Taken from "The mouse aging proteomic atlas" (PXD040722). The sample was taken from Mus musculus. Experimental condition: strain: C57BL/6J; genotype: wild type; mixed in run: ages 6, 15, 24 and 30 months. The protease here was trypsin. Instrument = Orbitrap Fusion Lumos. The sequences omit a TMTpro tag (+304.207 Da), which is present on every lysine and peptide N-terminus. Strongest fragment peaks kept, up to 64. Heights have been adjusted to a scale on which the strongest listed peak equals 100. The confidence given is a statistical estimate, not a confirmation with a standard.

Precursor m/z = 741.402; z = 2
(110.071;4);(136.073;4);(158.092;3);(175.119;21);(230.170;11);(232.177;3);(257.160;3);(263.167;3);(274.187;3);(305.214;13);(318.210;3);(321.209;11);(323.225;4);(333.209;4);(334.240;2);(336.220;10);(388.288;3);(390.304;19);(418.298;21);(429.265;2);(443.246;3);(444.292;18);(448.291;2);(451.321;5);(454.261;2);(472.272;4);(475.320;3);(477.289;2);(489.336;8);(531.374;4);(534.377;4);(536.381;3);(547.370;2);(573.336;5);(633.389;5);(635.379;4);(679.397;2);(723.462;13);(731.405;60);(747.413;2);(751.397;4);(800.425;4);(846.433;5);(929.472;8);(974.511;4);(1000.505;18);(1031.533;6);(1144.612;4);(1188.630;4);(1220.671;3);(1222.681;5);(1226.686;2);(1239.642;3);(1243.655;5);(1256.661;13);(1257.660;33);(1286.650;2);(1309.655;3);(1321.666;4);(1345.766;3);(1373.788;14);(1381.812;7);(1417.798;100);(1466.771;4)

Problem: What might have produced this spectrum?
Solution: IAM(ox)DGTEGLVR - 0.99

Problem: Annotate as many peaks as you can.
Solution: 175.119: y1, 274.187: y2, 444.292: y4, 573.336: y5, 731.405: y7, 846.433: y8, 418.298: b1, 489.336: b2, 751.397: b4, 158.092: y1-NH3, 257.160: y2-NH3, 929.472: y9-CH4SO, 1000.505: y10-CH4SO, 974.511: b7-CH4SO, 1031.533: b8-CH4SO, 1144.612: b9-CH4SO, 390.304: a1, 305.214: intact tag

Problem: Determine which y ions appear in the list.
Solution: y1, y2, y4, y5, y7 and y8.

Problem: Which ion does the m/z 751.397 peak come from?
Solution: m/z 751.397 represents b4, namely the first 4 residues (IAMD), charge 1+.

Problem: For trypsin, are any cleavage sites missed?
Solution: Missed cleavages: none.